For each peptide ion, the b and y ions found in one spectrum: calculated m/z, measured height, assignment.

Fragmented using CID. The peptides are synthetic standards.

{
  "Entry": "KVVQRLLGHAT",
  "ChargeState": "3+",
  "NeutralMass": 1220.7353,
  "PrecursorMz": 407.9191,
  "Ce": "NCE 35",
  "ms2": [[120.066, 44, "y1"], [191.103, 67, "y2"], [228.171, 44, "b2"], [306.179, 44, "y6^2"], [327.239, 22, "b3"], [328.162, 67, "y3"], [362.745, 400, "b6^2"], [384.230, 89, "y7^2"], [385.183, 267, "y4"], [419.287, 22, "b7^2"], [447.798, 67, "b8^2"], [448.259, 67, "y8^2"], [497.793, 533, "y9^2"], [498.267, 422, "y5"], [516.327, 444, "b9^2"], [547.327, 1000, "y10^2"], [551.846, 511, "b10^2"], [611.351, 22, "y6"]]
}

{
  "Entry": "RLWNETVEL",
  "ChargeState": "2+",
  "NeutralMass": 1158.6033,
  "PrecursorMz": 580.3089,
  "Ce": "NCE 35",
  "ms2": [[261.145, 190, "y2"], [270.192, 10, "b2"], [360.213, 40, "y3"], [400.706, 20, "b6^2"], [450.240, 170, "b7^2"], [456.272, 70, "b3"], [461.261, 50, "y4"], [514.762, 1000, "b8^2"], [570.315, 20, "b4"], [590.303, 20, "y5"], [699.357, 80, "b5"], [704.346, 40, "y6"], [800.405, 140, "b6"], [899.473, 860, "b7"], [1028.516, 290, "b8"]]
}

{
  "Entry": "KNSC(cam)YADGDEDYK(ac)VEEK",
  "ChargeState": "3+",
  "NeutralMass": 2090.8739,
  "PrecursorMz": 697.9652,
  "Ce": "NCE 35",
  "ms2": [[243.145, 60, "b2"], [276.155, 210, "y2"], [327.139, 70, "b5^2"], [330.177, 30, "b3"], [337.690, 90, "y5^2"], [362.658, 100, "b6^2"], [405.198, 670, "y3"], [419.221, 270, "y6^2"], [420.171, 100, "b7^2"], [448.682, 110, "b8^2"], [476.735, 270, "y7^2"], [490.208, 160, "b4"], [504.266, 890, "y4"], [506.195, 250, "b9^2"], [541.256, 200, "y8^2"], [570.717, 440, "b10^2"], [598.770, 280, "y9^2"], [627.280, 270, "y10^2"], [628.230, 450, "b11^2"], [653.271, 650, "b5"], [674.372, 1000, "y5"], [684.794, 310, "y11^2"], [720.312, 130, "y12^2"], [724.308, 310, "b6"], [794.815, 750, "b13^2"], [801.844, 70, "y13^2"], [837.435, 800, "y6"], [839.335, 220, "b7"], [844.349, 900, "b14^2"], [881.859, 110, "y14^2"], [896.357, 240, "b8"], [908.870, 940, "b15^2"], [925.375, 270, "y15^2"], [952.462, 730, "y7"], [973.391, 860, "b16^2"], [982.397, 100, "y16^2"], [1011.384, 230, "b9"], [1081.505, 280, "y8"], [1140.426, 150, "b10"], [1196.532, 70, "y9"], [1253.553, 20, "y10"], [1255.453, 80, "b11"], [1368.580, 40, "y11"], [1418.516, 10, "b12"]]
}

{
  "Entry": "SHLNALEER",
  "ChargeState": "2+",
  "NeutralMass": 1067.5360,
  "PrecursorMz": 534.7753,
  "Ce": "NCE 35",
  "ms2": [[175.119, 40, "y1"], [225.098, 610, "b2"], [304.162, 270, "y2"], [338.182, 370, "b3"], [433.204, 140, "y3"], [452.225, 230, "b4"], [491.259, 290, "y8^2"], [523.262, 140, "b5"], [546.288, 150, "y4"], [617.325, 150, "y5"], [636.346, 80, "b6"], [731.368, 670, "y6"], [765.389, 160, "b7"], [844.452, 1000, "y7"], [894.432, 40, "b8"]]
}

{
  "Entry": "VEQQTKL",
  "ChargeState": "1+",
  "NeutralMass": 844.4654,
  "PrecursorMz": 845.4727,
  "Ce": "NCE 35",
  "ms2": [[260.197, 30, "y2"], [357.177, 230, "b3"], [361.245, 150, "y3"], [485.235, 280, "b4"], [489.303, 130, "y4"], [586.283, 1000, "b5"], [617.362, 520, "y5"], [714.378, 340, "b6"], [746.404, 50, "y6"]]
}

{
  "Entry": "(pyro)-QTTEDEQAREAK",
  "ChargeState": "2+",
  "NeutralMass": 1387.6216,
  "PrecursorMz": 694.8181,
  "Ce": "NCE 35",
  "ms2": [[213.087, 30, "b2"], [218.150, 190, "y2"], [314.135, 30, "b3"], [347.193, 60, "y3"], [351.698, 40, "y6^2"], [416.220, 1000, "y7^2"], [443.177, 80, "b4"], [473.733, 760, "y8^2"], [503.294, 190, "y4"], [521.725, 100, "b9^2"], [538.254, 100, "y9^2"], [558.204, 100, "b5"], [574.331, 390, "y5"], [586.247, 60, "b10^2"], [588.778, 130, "y10^2"], [621.765, 30, "b11^2"], [639.302, 50, "y11^2"], [702.389, 240, "y6"], [815.305, 30, "b7"], [831.432, 700, "y7"], [886.342, 80, "b8"], [946.459, 470, "y8"], [1042.444, 170, "b9"], [1075.501, 30, "y9"], [1171.486, 680, "b10"], [1242.523, 400, "b11"]]
}